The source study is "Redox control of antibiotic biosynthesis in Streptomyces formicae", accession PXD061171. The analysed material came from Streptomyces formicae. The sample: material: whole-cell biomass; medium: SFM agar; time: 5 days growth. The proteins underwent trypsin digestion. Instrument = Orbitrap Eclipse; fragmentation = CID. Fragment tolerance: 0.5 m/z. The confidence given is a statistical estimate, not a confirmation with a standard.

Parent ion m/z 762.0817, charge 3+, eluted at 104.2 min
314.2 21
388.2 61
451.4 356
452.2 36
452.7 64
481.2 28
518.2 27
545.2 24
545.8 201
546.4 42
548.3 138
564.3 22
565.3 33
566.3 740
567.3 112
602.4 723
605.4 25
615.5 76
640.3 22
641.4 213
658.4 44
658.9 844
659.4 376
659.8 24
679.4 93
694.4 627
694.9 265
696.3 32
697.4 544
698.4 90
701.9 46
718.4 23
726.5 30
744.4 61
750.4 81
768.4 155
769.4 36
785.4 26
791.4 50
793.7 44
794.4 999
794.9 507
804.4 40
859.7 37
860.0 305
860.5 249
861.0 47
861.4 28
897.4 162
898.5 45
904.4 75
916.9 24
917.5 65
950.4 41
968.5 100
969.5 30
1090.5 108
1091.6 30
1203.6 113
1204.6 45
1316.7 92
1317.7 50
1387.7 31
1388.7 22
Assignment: (tmtpro)-AADTQIGELIAEAMDK(tmtpro) - 0.99
Molecular formula: C86[13C]14H168N20[15N]4O33S | Calculated monoisotopic mass: 2283.2277 Da | Explained intensity: 73% | Cleavages seen: 10 of 15 | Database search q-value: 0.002 | Precursor neutral mass: 2283.223 Da | Termini: one end was not made by the enzyme | Order not fixed by the main ion series: A1-Q5, G7-E8
Peak labels: 451.4 [y1]; 566.3 [y2]; 697.4 [y3]; 768.4 [y4]; 897.4 [y5]; 968.5 [y6]; 791.4 [b5]; 904.4 [b6]; 1090.5 [b8]; 545.8 [b8(2+)]; 1203.6 [b9]; 602.4 [b9(2+)]; 1316.7 [b10]; 658.9 [b10(2+)]; 1387.7 [b11]; 694.4 [b11(2+)]; 794.4 [b13(2+)]; 860.0 [b14(2+)]; 917.5 [b15(2+)]; 548.3 [y2-H2O]; 679.4 [y3-H2O]; 785.4 [b13-H2O(2+)]; 452.2 [y1 iso1]; 567.3 [y2 iso1]; 698.4 [y3 iso1]; 769.4 [y4 iso1]; 898.5 [y5 iso1]; 969.5 [y6 iso1]; 1091.6 [b8 iso1]; 1204.6 [b9 iso1]; 1317.7 [b10 iso1]; 1388.7 [b11 iso1]